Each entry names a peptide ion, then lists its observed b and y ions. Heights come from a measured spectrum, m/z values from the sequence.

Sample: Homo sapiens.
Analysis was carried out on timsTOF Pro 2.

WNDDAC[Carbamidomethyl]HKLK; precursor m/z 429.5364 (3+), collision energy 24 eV
343.19:166 y5 2+;
378.71:723 y6 2+;
388.29:878 y3;
493.74:672 y8 2+;
525.35:794 y4;
550.76:999 y9 2+;
570.75:839 b9 2+;
685.38:538 y5;
756.42:410 y6;
871.45:288 y7;
986.47:448 y8

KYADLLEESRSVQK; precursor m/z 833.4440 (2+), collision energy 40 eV
461.27:133 y4;
478.23:152 b4;
704.40:165 b6;
704.40:16 y6;
833.44:719 b7;
833.45:999 y7;
962.48:112 b8;
1075.57:95 y9;
1188.66:111 y10;
1374.72:32 y12

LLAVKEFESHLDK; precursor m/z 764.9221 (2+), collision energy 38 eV
298.21:768 b3;
375.22:636 y3;
397.28:719 b4;
512.28:74 y4;
525.38:339 b5;
599.31:776 y5;
654.42:454 b6;
728.36:231 y6;
875.43:297 y7;
1004.47:809 y8;
1017.56:479 b9;
1132.56:74 y9;
1154.62:999 b10;
1231.63:743 y10;
1302.67:669 y11

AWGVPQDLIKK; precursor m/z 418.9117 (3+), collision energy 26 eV
258.12:383 b2;
388.29:360 y3;
421.26:992 y7 2+;
501.38:360 y4;
554.81:774 b10 2+;
616.40:759 y5;
744.46:473 y6;
841.51:999 y7;
940.58:623 y8;
997.60:766 y9

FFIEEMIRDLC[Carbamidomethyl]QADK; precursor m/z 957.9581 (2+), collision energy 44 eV
295.14:863 b2;
408.23:257 b3;
461.24:421 y4;
537.27:970 b4;
621.27:428 y5;
734.35:999 y6;
1507.69:385 y12